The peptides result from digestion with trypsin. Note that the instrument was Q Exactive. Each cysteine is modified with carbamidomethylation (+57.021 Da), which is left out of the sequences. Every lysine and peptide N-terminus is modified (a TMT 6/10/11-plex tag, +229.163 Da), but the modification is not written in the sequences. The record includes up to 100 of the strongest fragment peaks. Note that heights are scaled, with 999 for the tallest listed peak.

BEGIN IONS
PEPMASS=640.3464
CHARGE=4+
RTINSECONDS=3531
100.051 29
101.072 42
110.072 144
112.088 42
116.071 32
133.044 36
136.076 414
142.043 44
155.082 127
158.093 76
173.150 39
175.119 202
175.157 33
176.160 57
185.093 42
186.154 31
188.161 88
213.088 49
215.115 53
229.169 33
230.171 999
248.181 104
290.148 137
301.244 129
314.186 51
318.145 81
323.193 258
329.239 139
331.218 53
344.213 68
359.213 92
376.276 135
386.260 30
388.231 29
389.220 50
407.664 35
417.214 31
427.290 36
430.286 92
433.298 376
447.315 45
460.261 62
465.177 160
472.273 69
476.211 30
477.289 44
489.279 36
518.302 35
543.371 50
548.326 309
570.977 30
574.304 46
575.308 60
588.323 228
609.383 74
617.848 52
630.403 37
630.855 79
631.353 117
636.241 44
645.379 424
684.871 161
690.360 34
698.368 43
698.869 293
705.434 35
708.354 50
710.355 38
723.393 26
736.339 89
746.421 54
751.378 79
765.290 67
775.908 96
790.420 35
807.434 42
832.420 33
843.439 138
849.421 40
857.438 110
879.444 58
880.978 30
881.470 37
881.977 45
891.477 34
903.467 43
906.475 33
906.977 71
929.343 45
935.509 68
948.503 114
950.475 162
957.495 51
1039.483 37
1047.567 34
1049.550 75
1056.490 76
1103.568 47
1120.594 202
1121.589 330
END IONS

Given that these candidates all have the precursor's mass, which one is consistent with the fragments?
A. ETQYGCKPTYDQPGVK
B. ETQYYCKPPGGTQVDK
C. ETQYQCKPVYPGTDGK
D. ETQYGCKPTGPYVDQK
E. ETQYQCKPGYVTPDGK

Candidate E, ETQYQCKPGYVTPDGK. b and y ion matches: 5 for A, 5 for B, 10 for C, 5 for D and 17 for E.

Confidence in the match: very strong
Peaks accounted for: {"376.28": "y1", "433.30": "y2", "548.33": "y3", "645.38": "y4", "323.19": "y4^2", "746.42": "y5", "359.21": "b1", "460.26": "b2", "588.32": "b3", "751.38": "b4", "879.44": "b5", "1039.48": "b6", "698.87": "b7^2", "775.91": "b9^2", "857.44": "b10^2", "906.98": "b11^2", "957.50": "b12^2", "314.19": "y4-18^2", "1047.57": "y8-18", "690.36": "b7-17^2", "331.22": "a1", "723.39": "a4", "318.15": "int(PGY)", "417.21": "int(PGYV)", "101.07": "Imm-Q", "133.04": "Imm-C(cam)", "136.08": "Imm-Y", "230.17": "whole tag"}